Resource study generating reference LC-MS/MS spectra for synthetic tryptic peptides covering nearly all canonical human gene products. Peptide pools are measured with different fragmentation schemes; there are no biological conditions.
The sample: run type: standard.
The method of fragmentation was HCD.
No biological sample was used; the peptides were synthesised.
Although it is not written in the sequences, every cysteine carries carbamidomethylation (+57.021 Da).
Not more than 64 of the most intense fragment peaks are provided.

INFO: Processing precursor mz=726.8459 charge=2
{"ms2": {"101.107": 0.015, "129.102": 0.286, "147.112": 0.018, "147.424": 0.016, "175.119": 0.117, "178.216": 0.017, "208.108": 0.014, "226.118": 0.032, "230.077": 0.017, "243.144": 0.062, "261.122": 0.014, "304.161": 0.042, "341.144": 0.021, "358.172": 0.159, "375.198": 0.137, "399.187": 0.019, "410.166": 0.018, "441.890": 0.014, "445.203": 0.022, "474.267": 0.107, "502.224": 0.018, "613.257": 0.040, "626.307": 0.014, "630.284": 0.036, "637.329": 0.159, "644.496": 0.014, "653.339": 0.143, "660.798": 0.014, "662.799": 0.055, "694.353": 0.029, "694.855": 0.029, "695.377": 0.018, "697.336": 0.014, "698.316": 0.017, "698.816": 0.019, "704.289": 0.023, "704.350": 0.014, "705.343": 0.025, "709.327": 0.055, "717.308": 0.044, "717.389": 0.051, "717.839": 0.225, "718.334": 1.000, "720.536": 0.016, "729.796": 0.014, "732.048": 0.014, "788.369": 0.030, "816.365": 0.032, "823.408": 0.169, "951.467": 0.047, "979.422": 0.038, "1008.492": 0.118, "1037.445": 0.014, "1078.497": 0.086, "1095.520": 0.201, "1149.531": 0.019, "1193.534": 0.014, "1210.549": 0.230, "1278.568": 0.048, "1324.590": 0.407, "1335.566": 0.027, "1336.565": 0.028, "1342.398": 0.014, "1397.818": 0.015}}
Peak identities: 175.119 y1, 304.161 y2, 375.198 y3, 474.267 y4, 637.329 y5, 823.408 y6, 951.467 y7, 1008.492 y8, 1095.520 y9, 1210.549 y10, 1324.590 y11, 662.799 y11²⁺, 243.144 b2, 358.172 b3, 445.203 b4, 502.224 b5, 630.284 b6, 816.365 b7, 979.422 b8, 1078.497 b9, 1149.531 b10, 1278.568 b11, 226.118 b2-NH3, 341.144 b3-NH3, 613.257 b6-NH3, 101.107 a1, 788.369 a7, 717.839 parent-H2O²⁺, 718.334 parent-NH3²⁺, 230.077 ND internal
Possible identities:
1. KNDSGQWYVAER, probability 0.99
Molecular formula: C63H93N19O21 | Theoretical neutral mass: 1451.6793 Da